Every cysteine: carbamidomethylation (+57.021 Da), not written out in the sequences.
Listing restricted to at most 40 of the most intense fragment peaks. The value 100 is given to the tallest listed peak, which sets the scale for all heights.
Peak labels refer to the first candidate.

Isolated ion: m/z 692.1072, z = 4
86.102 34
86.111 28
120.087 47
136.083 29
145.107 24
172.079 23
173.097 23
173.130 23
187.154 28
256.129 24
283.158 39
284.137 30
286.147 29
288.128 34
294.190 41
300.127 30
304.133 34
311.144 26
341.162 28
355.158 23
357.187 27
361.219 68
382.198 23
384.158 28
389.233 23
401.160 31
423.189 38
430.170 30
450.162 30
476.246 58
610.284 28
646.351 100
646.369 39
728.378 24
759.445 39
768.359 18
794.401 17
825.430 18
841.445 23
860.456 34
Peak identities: 361.22: y3, 476.25: y4, 646.35: y6, 759.45: y7, 860.46: y8, 300.13: b3, 610.28: b5
Interpretation: NGQYFVSPDNGTLTLVAQTLGIDSVR
P(correct): 90%
Elemental formula: C121H193N33O41; Error: -1.3 ppm; Explained intensity: 28%; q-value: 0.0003; Precursor neutral mass: 2764.400 Da; Order not shown by the fragments: N1-Q3, Y4-F5, V6-Q18, G21-I22, S24-R26

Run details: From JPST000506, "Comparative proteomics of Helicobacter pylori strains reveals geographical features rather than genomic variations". Sample conditions: organism: Helicobacter pylori. Digestion of the proteins employed trypsin.